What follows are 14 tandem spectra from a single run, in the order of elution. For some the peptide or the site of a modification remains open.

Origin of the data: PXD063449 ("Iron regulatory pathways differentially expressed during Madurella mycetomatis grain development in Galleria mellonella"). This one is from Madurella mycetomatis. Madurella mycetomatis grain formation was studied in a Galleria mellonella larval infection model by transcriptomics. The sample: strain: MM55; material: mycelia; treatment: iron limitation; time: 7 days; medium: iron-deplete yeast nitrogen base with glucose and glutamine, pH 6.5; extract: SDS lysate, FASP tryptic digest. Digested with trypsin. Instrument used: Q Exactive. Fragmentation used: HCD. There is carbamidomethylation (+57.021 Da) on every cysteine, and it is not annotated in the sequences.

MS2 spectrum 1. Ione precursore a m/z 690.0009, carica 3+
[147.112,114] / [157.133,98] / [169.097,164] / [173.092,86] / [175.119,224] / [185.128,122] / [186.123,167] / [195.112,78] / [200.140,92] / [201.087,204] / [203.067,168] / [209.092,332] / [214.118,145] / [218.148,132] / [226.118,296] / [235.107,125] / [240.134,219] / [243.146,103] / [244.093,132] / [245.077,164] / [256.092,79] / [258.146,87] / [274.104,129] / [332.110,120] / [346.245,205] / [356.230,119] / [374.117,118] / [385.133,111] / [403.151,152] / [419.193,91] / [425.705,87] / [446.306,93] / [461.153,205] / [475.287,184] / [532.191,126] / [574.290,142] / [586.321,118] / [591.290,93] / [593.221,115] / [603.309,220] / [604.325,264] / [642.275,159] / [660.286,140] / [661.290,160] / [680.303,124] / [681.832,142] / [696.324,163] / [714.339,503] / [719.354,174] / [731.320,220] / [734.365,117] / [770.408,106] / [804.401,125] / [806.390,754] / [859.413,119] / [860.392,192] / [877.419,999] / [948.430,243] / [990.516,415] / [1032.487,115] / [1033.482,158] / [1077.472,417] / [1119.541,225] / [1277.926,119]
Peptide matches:
* NKLDDQYAELASDEEKAK picked at isotope +1 | 99%
Assigned peaks: 147.112 y1, 218.148 y2, 346.245 y3, 475.287 y4, 604.325 y5, 719.354 y6, 806.390 y7, 990.516 y9, 1119.541 y10, 243.146 b2, 356.230 b3, 714.339 b6, 877.419 b7, 948.430 b8, 1077.472 b9, 200.140 y2-H2O, 586.321 y5-H2O, 859.413 y8-H2O, 226.118 b2-NH3, 696.324 b6-H2O, 860.392 b7-NH3, 157.133 int LA-CO, 173.092 int AE-CO, 185.128 int LA, 201.087 int AE, 203.067 int SD, 235.107 int YA, 240.134 int EK-H2O, 244.093 int DQ, 245.077 int DE, 256.092 int ASD-H2O, 258.146 int EK, 274.104 int ASD, 332.110 int SDE, 374.117 int DEE, 461.153 int SDEE

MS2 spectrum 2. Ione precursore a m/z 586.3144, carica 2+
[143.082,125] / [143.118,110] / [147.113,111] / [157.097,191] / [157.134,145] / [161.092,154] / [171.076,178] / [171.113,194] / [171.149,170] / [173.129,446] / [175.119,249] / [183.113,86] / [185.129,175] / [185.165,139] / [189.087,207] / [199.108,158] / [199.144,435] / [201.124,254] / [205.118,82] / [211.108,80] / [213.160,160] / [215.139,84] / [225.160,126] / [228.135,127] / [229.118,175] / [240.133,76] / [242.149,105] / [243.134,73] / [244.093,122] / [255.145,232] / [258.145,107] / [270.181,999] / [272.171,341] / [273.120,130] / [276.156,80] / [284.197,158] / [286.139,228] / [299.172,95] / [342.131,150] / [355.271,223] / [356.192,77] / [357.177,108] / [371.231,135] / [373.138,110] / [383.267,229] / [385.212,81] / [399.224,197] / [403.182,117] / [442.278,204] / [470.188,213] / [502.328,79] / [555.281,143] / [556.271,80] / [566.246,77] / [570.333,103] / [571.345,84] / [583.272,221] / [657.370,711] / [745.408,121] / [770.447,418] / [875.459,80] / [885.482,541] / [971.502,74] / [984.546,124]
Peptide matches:
* SLPEDQLIEK | 75%
* something else | 25%
Assigned peaks: 147.113 y1, 276.156 y2, 502.328 y4, 745.408 y6, 971.502 y8, 201.124 b2, 258.145 y2-H2O, 371.231 y3-H2O, 183.113 b2-H2O, 173.129 a2, 270.181 a3, 342.131 int PED, 357.177 int DQL, 373.138 int EDQ, 470.188 int PEDQ, 583.272 int PEDQL

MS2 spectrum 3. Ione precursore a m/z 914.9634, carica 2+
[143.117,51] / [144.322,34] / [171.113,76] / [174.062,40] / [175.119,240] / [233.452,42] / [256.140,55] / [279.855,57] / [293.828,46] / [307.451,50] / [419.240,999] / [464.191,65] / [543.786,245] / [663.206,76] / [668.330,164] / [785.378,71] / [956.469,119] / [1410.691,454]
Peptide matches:
* AVVETQDLPGREDPFR | 90%
Assigned peaks: 175.119 y1, 419.240 y3, 543.786 y9++, 171.113 b2, 1410.691 b13, 143.117 a2

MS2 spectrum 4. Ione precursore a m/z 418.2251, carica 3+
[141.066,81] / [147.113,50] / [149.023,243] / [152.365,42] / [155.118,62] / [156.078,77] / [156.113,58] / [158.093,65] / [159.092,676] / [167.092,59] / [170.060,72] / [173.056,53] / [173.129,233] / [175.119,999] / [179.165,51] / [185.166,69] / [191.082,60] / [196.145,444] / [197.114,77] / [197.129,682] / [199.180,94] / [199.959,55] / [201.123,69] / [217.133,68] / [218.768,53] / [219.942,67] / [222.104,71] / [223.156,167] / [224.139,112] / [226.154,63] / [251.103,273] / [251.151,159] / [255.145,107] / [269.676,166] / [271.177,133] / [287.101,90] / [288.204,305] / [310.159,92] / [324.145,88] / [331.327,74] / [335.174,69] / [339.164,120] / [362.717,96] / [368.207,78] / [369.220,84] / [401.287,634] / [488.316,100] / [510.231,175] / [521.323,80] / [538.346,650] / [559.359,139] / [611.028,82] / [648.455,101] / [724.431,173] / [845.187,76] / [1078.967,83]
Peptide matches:
* QLDGNWHLLR picked at isotope +1 | 99%
Assigned peaks: 175.119 y1, 288.204 y2, 401.287 y3, 538.346 y4, 269.676 y4++, 724.431 y5, 362.717 y5++, 158.093 y1-NH3, 271.177 y2-NH3, 521.323 y4-NH3, 224.139 b2-H2O, 339.164 b3-H2O, 510.231 b5-H2O, 173.056 int DG, 223.156 int HL-CO, 251.151 int HL, 287.101 int DGN, 324.145 int WH, 159.092 imm(W)

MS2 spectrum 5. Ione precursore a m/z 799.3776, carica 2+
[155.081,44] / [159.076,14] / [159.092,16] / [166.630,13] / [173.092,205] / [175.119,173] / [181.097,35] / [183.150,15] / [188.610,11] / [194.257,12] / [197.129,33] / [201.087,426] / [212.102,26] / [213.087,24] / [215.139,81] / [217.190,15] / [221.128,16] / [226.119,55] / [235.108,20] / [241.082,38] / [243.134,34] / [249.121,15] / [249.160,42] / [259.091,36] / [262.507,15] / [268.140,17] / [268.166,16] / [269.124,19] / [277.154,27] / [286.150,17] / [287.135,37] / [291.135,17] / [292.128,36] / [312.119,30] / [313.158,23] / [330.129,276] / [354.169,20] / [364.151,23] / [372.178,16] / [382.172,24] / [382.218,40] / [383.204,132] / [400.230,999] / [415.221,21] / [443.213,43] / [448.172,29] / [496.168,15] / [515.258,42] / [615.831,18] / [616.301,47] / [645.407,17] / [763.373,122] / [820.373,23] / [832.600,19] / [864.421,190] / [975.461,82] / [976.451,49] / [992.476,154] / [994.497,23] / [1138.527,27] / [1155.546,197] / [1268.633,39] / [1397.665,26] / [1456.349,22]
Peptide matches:
* AEELYQTFTDPQR | 99%
Assigned peaks: 175.119 y1, 400.230 y3, 515.258 y4, 616.301 y5, 763.373 y6, 864.421 y7, 992.476 y8, 1155.546 y9, 1268.633 y10, 1397.665 y11, 201.087 b2, 330.129 b3, 443.213 b4, 286.150 y2-NH3, 382.218 y3-H2O, 383.204 y3-NH3, 975.461 y8-NH3, 312.119 b3-H2O, 173.092 a2, 415.221 a4, 213.087 int DP, 215.139 int EL-CO, 221.128 int TF-CO, 226.119 int PQ, 241.082 int EE-H2O, 243.134 int EL, 249.121 int TF, 249.160 int LY-CO, 259.091 int EE, 277.154 int LY, 292.128 int YQ, 364.151 int FTD, 372.178 int EEL

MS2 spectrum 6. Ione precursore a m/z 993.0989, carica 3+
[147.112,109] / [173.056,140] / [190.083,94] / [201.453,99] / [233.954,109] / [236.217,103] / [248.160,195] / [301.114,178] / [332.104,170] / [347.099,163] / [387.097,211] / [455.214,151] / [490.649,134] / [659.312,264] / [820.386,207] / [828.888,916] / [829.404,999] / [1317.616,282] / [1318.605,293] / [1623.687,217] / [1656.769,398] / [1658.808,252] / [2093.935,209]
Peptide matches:
* GDQCDACGNLLDPLEPDRDASGNQETK picked at isotope +2 | 60%
* something else | 40%
Assigned peaks: 147.112 y1, 248.160 y2, 1317.616 y12, 659.312 y12++, 1656.769 y15, 828.888 y15++, 173.056 b2, 301.114 b3, 820.386 y15-NH3++, 332.104 int CGN, 347.099 int CDA, 455.214 int DPLE

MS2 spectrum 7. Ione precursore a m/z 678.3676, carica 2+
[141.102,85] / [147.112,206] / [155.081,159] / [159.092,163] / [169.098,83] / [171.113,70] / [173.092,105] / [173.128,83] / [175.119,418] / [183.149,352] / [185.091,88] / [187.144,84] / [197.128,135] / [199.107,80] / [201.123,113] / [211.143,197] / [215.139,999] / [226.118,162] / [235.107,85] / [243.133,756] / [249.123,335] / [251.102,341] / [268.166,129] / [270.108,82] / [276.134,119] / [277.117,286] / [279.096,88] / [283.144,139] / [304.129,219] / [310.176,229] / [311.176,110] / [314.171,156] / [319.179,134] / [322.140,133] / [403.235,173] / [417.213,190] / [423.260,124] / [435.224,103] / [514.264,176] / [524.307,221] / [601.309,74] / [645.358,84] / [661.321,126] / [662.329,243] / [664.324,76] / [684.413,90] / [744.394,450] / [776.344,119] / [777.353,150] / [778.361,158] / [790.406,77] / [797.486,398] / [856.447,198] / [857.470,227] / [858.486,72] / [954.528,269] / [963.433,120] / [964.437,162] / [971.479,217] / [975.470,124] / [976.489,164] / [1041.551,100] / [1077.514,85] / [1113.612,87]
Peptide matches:
* LEASPIGYTLYK picked at isotope +1 | 99%
Assigned peaks: 147.112 y1, 310.176 y2, 423.260 y3, 524.307 y4, 744.394 y6, 857.470 y7, 954.528 y8, 1041.551 y9, 243.133 b2, 314.171 b3, 215.139 a2, 268.166 int PIG, 304.129 int GYT-H2O, 322.140 int GYT, 435.224 int IGYT, 645.358 int PIGYTL

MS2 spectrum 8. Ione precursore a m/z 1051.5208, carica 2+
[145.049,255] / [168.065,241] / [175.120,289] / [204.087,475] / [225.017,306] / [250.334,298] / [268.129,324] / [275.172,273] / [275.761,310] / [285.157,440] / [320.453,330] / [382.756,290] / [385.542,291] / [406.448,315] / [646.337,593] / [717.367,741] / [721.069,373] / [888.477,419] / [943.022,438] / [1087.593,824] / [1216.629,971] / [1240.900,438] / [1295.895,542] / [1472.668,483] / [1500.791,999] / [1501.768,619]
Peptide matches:
* GCPSTVANVETVAVAPTICR | 90%
Assigned peaks: 175.120 y1, 646.337 y5, 717.367 y6, 1087.593 y10, 1216.629 y11, 1500.791 y14, 285.157 int VAN

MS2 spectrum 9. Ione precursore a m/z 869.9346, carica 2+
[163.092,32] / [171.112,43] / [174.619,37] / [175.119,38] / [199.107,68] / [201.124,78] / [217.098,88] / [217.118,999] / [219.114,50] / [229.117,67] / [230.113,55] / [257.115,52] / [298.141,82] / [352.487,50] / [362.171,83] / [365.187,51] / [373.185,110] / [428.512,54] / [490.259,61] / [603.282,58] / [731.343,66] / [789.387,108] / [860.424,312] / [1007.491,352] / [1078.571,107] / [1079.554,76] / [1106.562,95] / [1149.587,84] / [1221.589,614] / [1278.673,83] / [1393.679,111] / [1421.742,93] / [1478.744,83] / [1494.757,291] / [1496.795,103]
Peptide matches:
* TDRPVGYAFVDLSTPT | 90%
Assigned peaks: 217.118 y2, 373.185 b3, 789.387 b7, 860.424 b8, 1007.491 b9, 1106.562 b10, 1221.589 b11, 199.107 y2-H2O, 1078.571 a10, 201.124 int LS, 219.114 int AF, 229.117 int DL, 362.171 int FVD

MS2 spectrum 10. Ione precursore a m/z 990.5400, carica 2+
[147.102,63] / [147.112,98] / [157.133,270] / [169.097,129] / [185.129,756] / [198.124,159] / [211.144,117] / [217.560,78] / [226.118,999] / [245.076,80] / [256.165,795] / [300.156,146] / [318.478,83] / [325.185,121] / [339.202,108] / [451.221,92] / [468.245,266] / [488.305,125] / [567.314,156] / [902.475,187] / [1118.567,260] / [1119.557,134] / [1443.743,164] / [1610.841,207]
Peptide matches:
* ALALPAPQVSEGELDEIVK picked at isotope +1 | 90%
Assigned peaks: 147.112 y1, 488.305 y4, 902.475 y8, 1118.567 y10, 1610.841 y15, 185.129 b2, 256.165 b3, 157.133 a2, 169.097 int PA, 198.124 int PQ-CO, 211.144 int LP, 226.118 int PQ, 245.076 int DE, 300.156 int GEL, 325.185 int PQV

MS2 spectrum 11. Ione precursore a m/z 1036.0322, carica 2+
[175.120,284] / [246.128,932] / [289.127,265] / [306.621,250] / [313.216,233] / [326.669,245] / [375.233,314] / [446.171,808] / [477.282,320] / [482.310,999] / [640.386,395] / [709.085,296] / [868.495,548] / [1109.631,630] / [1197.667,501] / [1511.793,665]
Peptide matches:
* CIGDLSDLSLQVEGTPPLR picked at isotope +1 | 90%
Assigned peaks: 175.120 y1, 482.310 y4, 640.386 y6, 868.495 y8, 1109.631 y10, 1511.793 y14, 446.171 b4, 246.128 a2

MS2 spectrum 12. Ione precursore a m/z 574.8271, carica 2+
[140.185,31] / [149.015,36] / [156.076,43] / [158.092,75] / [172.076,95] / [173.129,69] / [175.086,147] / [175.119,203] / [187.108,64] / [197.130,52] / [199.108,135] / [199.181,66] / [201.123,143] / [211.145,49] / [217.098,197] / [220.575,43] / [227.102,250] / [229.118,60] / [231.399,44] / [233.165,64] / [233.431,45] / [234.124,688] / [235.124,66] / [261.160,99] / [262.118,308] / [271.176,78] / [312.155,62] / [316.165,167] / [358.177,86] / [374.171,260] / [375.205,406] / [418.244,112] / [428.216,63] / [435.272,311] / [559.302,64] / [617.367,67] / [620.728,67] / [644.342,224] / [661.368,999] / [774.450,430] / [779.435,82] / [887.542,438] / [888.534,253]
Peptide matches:
* NFLLPEFIR | 99%
Assigned peaks: 175.119 y1, 435.272 y3, 661.368 y5, 774.450 y6, 887.542 y7, 262.118 b2, 375.205 b3, 158.092 y1-NH3, 271.176 y2-NH3, 418.244 y3-NH3, 644.342 y5-NH3, 358.177 b3-NH3, 234.124 a2, 199.108 int PE-CO, 211.145 int LP, 227.102 int PE, 233.165 int FL-CO, 261.160 int FL, 374.171 int PEF

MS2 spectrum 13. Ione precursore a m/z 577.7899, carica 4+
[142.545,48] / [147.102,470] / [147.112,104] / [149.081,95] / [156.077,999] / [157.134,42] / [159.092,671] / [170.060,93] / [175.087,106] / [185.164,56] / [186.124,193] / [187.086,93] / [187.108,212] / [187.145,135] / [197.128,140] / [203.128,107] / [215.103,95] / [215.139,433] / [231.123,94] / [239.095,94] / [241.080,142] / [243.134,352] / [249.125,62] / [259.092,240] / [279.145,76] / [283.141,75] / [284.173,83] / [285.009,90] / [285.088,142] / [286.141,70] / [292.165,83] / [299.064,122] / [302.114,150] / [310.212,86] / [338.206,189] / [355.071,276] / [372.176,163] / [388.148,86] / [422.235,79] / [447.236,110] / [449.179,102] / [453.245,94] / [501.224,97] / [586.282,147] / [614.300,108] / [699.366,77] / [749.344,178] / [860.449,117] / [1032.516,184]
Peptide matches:
* EIIEEFWDVIGDGKLDYKH picked at isotope +2 | 90%
Assigned peaks: 156.077 y1, 284.173 y2, 447.236 y3, 860.449 y7, 1032.516 y9, 243.134 b2, 614.300 b5, 338.206 b3-H2O, 215.139 a2, 186.124 int GK, 187.108 int DV-CO, 215.103 int DV, 241.080 int EE-H2O, 259.092 int EE, 286.141 int IGD, 292.165 int YK, 302.114 int WD, 372.176 int IEE, 449.179 int FWD, 159.092 imm(W)

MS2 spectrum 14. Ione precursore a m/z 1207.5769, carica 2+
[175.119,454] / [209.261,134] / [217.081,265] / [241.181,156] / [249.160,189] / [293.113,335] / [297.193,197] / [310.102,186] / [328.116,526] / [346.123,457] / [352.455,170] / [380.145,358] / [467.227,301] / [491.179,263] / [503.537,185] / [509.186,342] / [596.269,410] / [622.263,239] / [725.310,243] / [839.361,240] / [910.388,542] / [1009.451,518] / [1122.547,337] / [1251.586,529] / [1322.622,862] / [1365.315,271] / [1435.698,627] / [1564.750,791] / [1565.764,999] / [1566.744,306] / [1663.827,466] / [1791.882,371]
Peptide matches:
* ESEYIQVELAEIVANEEYER picked at isotope +1 | 99%
Assigned peaks: 175.119 y1, 467.227 y3, 596.269 y4, 725.310 y5, 839.361 y6, 910.388 y7, 1009.451 y8, 1122.547 y9, 1251.586 y10, 1322.622 y11, 1435.698 y12, 1564.750 y13, 1663.827 y14, 1791.882 y15, 217.081 b2, 346.123 b3, 509.186 b4, 622.263 b5, 328.116 b3-H2O, 491.179 b4-H2O, 293.113 int EY, 380.145 int SEY, 1565.764 y13 isotope